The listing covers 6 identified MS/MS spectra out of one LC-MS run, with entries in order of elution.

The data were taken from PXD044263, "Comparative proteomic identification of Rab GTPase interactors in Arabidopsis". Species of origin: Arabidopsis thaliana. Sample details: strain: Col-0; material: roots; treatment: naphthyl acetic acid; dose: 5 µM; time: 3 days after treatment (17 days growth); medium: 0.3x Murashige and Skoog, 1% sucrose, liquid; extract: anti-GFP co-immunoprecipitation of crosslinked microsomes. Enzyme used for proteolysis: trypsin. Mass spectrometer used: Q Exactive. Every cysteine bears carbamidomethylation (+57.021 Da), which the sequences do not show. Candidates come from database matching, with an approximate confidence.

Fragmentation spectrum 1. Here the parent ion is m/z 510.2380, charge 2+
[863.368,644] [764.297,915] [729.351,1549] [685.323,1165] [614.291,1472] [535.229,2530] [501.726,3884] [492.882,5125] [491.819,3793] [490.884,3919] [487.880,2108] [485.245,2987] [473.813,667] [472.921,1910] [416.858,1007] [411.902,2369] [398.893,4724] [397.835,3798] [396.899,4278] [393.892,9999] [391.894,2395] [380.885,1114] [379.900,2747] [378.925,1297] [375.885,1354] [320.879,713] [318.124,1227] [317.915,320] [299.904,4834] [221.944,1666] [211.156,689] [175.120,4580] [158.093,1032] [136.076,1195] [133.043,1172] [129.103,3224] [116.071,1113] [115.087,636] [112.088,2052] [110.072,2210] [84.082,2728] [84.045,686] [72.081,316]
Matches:
  RVNDEACR (near certain)
What each peak is:
72.081 → imm. V
84.045 → imm. E-H2O
112.088 → imm. R-NH3
133.043 → imm. C(cam)
158.093 → y1-NH3
175.120 → y1
318.124 → y2-NH3
485.245 → b4
501.726 → parent-NH3^2
535.229 → y4
614.291 → b5
685.323 → b6
764.297 → y6
863.368 → y7

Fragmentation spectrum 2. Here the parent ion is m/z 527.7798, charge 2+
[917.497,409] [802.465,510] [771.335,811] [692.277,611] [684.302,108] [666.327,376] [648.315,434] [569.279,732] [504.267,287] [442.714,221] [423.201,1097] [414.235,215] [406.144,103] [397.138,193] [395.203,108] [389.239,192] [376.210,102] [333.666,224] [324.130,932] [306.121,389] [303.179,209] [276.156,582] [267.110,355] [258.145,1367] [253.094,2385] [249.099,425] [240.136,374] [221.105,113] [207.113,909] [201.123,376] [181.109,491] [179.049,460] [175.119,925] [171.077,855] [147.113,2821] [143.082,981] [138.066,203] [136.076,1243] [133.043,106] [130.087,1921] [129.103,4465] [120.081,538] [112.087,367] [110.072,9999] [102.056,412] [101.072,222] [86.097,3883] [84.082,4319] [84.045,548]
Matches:
  HDAVKDIEK (near certain)
What each peak is:
84.045 → imm. E-H2O
84.082 → imm. K-NH3
86.097 → imm. L/I
102.056 → imm. E
110.072 → imm. H
129.103 → y1-H2O
130.087 → y1-NH3
147.113 → y1
253.094 → b2
258.145 → y2-H2O
276.156 → y2
306.121 → b3-H2O
324.130 → b3
333.666 → b6^2
389.239 → y3
395.203 → a4
414.235 → int DAVK
423.201 → b4
504.267 → y4
648.315 → b6-H2O
666.327 → b6
802.465 → y7
917.497 → y8

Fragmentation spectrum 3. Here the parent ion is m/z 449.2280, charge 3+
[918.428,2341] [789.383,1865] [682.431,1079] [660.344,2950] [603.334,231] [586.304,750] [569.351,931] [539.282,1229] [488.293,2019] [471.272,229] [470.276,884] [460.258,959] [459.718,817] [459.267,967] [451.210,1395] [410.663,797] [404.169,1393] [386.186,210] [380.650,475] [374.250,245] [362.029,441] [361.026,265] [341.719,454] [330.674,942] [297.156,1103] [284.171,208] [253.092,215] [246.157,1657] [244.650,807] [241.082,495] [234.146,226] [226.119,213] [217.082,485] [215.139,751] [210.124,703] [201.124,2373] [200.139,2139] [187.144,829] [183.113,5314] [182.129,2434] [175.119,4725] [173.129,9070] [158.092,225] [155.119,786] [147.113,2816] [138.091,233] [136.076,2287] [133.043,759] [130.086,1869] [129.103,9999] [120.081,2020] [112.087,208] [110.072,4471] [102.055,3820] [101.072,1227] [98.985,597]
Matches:
  QVSIEEGDNKAR (near certain)
What each peak is:
101.072 → a1
102.055 → imm. E
112.087 → imm. R-NH3
158.092 → y1-NH3
175.119 → y1
200.139 → a2
210.124 → b2-H2O
244.650 → y4^2
246.157 → y2
297.156 → b3-H2O
330.674 → y6^2
374.250 → y3
386.186 → y7-H2O^2
451.210 → y8-NH3^2
459.718 → y8^2
471.272 → y4-NH3
488.293 → y4
539.282 → b5-H2O
660.344 → y6
789.383 → y7
918.428 → y8

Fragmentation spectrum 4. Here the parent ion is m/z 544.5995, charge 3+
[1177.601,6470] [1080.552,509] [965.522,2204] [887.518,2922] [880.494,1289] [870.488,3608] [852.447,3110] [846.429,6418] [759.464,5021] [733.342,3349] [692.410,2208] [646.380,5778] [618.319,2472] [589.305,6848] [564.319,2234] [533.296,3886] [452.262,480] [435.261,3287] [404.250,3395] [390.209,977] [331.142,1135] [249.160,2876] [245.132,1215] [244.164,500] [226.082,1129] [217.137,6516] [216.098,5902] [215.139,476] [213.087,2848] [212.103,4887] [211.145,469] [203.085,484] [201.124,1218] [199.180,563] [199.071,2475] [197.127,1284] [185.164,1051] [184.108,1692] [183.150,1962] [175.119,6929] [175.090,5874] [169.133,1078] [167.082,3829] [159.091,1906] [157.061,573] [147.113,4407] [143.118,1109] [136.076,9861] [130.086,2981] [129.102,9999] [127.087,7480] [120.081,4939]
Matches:
  NEPNPDLCKELFR (near certain)
What each peak is:
120.081 → imm. F
175.119 → y1
216.098 → a2
226.082 → b2-H2O
564.319 → y4
589.305 → y9^2
692.410 → y5
852.447 → y6
965.522 → y7
1080.552 → y8
1177.601 → y9

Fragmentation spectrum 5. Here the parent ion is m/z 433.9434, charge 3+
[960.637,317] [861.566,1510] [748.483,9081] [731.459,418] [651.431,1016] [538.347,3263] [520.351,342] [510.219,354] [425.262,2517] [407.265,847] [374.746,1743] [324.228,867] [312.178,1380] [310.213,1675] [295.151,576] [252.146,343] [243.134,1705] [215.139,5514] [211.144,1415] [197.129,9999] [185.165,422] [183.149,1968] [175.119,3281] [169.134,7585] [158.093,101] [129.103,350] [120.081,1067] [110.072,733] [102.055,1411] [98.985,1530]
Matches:
  LEPVIPILLHR (near certain)
What each peak is:
102.055 → imm. E
110.072 → imm. H
158.093 → y1-NH3
169.134 → int PV-CO
175.119 → y1
183.149 → int IP-CO
197.129 → int PV
211.144 → int IP
215.139 → a2
243.134 → b2
295.151 → y2-NH3
310.213 → int PVI
312.178 → y2
324.228 → int IPI
374.746 → y6^2
407.265 → int PVIP
425.262 → y3
520.351 → int PVIPI
538.347 → y4
651.431 → y5
731.459 → y6-NH3
748.483 → y6
861.566 → y7
960.637 → y8

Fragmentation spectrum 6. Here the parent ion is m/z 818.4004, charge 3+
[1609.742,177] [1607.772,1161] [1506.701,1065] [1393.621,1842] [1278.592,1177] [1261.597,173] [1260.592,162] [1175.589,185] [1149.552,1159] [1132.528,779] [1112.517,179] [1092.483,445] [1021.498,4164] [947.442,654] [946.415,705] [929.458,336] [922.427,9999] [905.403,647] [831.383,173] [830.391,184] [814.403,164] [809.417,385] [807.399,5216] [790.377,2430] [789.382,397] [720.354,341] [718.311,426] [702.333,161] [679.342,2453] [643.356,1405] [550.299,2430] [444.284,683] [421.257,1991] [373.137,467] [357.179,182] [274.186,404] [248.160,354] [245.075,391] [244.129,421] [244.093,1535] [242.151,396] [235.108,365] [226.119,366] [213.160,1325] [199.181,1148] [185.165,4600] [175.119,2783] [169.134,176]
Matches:
  VLQDFDKTLDEQVDQEEFVR (near certain)
What each peak is:
175.119 → y1
185.165 → a2
213.160 → b2
242.151 → int LQ
244.093 → int QD
244.129 → int DK
245.075 → int DE
274.186 → y2
357.179 → int LQD
373.137 → int DEQ
421.257 → y3
550.299 → y4
679.342 → y5
789.382 → y6-H2O
790.377 → y6-NH3
807.399 → y6
905.403 → y7-NH3
922.427 → y7
1021.498 → y8
1112.517 → y18-NH3^2
1132.528 → y9-NH3
1149.552 → y9
1175.589 → b10
1260.592 → y10-H2O
1261.597 → y10-H2O 13C
1278.592 → y10
1393.621 → y11
1506.701 → y12
1607.772 → y13